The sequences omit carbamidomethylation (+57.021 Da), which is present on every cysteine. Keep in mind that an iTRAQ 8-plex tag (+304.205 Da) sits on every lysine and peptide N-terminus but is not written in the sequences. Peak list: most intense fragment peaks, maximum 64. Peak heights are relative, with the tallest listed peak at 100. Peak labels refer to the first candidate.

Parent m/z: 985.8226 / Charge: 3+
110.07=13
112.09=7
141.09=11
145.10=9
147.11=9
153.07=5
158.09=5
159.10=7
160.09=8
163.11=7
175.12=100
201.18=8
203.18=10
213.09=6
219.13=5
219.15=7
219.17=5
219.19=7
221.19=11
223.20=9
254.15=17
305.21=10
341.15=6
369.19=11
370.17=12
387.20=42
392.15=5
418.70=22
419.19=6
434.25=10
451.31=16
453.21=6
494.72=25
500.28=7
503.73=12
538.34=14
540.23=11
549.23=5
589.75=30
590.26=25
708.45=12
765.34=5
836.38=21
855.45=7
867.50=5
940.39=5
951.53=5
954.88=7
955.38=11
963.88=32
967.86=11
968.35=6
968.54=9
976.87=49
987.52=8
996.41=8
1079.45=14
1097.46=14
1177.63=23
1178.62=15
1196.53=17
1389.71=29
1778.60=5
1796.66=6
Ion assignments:
451.31,y1 +K
538.34,y2 +S
708.45,y4 +GL
951.53,y6 +NE
1177.63,y8 +PE
1389.71,y10 +PD
434.25,b1 +E
765.34,b5
836.38,b6 +A
996.41,b7 +C
1097.46,b8 +T
1196.53,b9 +V
1079.45,b8-H2O
Possible peptides:
* EGGCGACTVVATVPDPENEGLSK | 99%
Modified residues: only the fixed ones | Monoisotopic mass: 2954.4575 Da | Precursor error: -3.9 ppm | Intensity explained: 22% | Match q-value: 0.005 | Organism: Penaeus vannamei | Precursor neutral mass: 2954.446 Da

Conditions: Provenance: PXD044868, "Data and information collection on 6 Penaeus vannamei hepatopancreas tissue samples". The sample comes from Penaeus vannamei. Sample details: material: hepatopancreas; treatment: white spot syndrome virus infection; time: 12 h post infection. Digested with trypsin. Data acquired on Q Exactive HF.